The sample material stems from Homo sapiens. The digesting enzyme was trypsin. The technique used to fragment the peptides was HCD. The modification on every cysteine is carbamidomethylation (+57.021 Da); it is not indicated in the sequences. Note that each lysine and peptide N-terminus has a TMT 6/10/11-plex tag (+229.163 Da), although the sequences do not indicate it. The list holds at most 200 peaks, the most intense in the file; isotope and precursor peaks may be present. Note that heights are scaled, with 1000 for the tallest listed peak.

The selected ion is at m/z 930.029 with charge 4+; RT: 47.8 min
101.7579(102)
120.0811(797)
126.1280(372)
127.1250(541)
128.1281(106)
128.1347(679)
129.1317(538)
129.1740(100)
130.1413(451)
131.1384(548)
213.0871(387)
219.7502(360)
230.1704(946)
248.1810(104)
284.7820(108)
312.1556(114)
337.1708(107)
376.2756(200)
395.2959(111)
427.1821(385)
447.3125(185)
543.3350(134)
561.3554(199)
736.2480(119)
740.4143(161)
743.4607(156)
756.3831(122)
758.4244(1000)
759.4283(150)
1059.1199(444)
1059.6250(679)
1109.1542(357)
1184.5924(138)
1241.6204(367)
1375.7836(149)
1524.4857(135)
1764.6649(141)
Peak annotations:
376.2756 → y1 +K
447.3125 → y2 +A
561.3554 → y3 +N
1059.1199 → y16 2+
543.3350 → b3 +ELA
758.4244 → b5 +SQ
1184.5924 → b9
1241.6204 → b10 +G
740.4143 → b5-H2O
213.0871 → int. PD
312.1556 → int. PDV
427.1821 → int. PDVD
120.0811 → immonium F
230.1704 → cleaved tag
126.1280 → tag reporter
127.1250 → tag reporter
128.1281 → tag reporter
128.1347 → tag reporter
129.1317 → tag reporter
130.1413 → tag reporter
131.1384 → tag reporter
759.4283 → b5 isotope
1059.6250 → y16 2+ isotope
Possible sequences: {"ELASQPDVDGFLVGGASLKPEFVDIINAK": "90%"}
Chemical formula: C161[13C]12H277N36[15N]3O50
Calculated mass: 3716.0645 Da
Matched intensity: 81%
Cleavages seen: 8 of 28
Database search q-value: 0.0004
Protein match: Triosephosphate isomerase (TPI1, P60174)
Position in protein: 220-248
Organism: Homo sapiens
Observed mass: 3716.087 Da
Stretches of unproven order: E1-A3, S4-Q5, P6-D9, F11-V13, G14-I26